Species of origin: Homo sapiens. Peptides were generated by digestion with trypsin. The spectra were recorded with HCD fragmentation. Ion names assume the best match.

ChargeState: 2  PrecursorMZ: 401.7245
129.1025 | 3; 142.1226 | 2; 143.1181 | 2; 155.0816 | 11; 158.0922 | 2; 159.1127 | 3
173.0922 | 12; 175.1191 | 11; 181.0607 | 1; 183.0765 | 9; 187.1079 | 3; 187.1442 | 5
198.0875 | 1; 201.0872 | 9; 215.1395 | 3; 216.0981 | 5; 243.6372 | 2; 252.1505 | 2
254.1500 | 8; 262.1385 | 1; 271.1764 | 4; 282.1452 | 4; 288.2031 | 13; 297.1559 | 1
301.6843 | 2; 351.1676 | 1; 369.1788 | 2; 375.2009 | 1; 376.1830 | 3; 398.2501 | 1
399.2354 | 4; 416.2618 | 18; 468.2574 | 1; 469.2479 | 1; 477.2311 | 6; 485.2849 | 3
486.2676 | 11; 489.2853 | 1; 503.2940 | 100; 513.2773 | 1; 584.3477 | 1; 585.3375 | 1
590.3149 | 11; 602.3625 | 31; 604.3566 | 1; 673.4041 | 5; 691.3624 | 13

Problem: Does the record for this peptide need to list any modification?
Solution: No, there is none to report.

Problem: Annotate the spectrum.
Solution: 175.12: y1 +R; 288.20: y2 +L; 416.26: y3 +Q; 503.29: y4 +S; 252.15: y4^2; 602.36: y5 +V; 301.68: y5^2; 673.40: y6 +A; 201.09: b2 +EA; 158.09: y1-NH3; 271.18: y2-NH3; 398.25: y3-H2O; 399.24: y3-NH3; 485.28: y4-H2O; 486.27: y4-NH3; 243.64: y4-NH3^2; 584.35: y5-H2O; 585.34: y5-NH3; 183.08: b2-H2O; 282.15: b3-H2O; 369.18: b4-H2O; 173.09: a2; 159.11: int VS-CO; 187.11: int VS; 198.09: int SQ-H2O; 216.10: int SQ

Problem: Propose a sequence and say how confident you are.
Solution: EAVSQLR [very strong]

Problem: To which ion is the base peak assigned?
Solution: The peak at m/z 503.2940 comes from y4, that is, the last 4 residues (SQLR), charge 1+.